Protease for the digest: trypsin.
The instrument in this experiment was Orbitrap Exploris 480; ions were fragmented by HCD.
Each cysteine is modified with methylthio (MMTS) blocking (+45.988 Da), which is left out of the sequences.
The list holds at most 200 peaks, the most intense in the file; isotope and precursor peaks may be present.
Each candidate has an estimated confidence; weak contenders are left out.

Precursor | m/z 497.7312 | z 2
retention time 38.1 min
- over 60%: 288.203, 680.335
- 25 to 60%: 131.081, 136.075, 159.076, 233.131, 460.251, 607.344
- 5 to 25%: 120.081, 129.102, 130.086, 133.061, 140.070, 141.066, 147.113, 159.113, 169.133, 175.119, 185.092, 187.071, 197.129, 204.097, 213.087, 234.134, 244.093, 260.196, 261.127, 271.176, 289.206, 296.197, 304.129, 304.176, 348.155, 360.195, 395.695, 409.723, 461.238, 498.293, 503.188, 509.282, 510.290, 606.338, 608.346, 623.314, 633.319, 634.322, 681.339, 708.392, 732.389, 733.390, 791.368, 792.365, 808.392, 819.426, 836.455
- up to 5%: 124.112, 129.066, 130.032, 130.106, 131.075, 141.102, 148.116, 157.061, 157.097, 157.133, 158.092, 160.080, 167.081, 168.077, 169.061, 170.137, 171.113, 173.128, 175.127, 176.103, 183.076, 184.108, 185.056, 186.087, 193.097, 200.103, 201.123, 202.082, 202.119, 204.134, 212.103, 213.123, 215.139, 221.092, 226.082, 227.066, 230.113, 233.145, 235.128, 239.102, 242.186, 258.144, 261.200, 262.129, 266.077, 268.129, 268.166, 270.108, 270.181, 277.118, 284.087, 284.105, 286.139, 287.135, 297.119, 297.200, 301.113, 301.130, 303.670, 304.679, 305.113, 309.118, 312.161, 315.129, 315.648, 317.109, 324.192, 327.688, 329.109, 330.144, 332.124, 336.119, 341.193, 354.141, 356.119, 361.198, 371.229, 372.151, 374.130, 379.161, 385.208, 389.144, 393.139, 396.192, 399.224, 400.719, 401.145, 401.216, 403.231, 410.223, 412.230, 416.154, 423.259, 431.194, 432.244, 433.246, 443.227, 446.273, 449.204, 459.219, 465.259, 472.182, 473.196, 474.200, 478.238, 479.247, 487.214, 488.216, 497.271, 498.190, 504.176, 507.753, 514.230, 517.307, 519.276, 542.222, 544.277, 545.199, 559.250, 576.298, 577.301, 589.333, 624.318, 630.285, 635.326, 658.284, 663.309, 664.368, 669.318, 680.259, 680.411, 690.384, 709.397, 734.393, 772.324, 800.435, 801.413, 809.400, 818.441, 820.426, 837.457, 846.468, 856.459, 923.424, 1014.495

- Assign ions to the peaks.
  175.119 -> y1, 288.203 -> y2, 403.231 -> y3, 460.251 -> y4, 623.314 -> y5, 312.161 -> y5++, 680.335 -> y6, 808.392 -> y7, 923.424 -> y8, 187.071 -> b2, 315.129 -> b3, 372.151 -> b4, 158.092 -> y1-NH3, 271.176 -> y2-NH3, 443.227 -> y4-NH3, 663.309 -> y6-NH3, 791.368 -> y7-NH3, 395.695 -> y7-H2O++, 169.061 -> b2-H2O, 297.119 -> b3-H2O, 354.141 -> b4-H2O, 159.076 -> a2, 287.135 -> a3, 286.139 -> internal-GDI, 301.113 -> internal-DQG, 336.119 -> internal-YGD, 393.139 -> internal-GYGD, 449.204 -> internal-YGDI, 136.075 -> imm. Y, 160.080 -> a2 isotope, 289.206 -> y2 isotope, 624.318 -> y5 isotope, 681.339 -> y6 isotope, 792.365 -> y7-NH3 isotope, 809.400 -> y7 isotope

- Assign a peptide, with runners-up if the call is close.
  ADQGYGDIR
Reliability: 99%

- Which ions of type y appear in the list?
  y1, y2, y3, y4, y5, y6, y7 and y8.

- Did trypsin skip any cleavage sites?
  No, none.

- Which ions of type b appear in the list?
  b2, b3 and b4.